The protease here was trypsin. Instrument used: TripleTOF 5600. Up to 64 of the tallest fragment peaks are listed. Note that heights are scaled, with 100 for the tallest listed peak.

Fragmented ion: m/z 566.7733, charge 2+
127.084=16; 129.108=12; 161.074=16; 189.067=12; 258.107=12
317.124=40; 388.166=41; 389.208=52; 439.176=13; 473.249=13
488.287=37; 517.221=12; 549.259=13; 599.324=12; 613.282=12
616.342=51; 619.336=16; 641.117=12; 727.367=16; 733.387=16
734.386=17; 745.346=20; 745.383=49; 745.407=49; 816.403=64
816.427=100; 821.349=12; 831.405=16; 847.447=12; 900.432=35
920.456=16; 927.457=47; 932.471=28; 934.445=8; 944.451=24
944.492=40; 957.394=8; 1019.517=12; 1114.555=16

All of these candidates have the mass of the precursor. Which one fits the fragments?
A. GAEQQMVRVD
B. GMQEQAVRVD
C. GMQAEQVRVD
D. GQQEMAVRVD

Which one? C, GMQAEQVRVD.

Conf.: confident, 99%
Ions assigned:
y7: 816.43
y3: 389.21
y5: 616.34
y6: 745.38
y8-NH3: 927.46
b4: 388.17
b3: 317.12
y8: 944.49
y4: 488.29
b8: 900.43
a2: 161.07
y6-H2O: 727.37
y5-NH3: 599.32
b2: 189.07
int(EQ): 258.11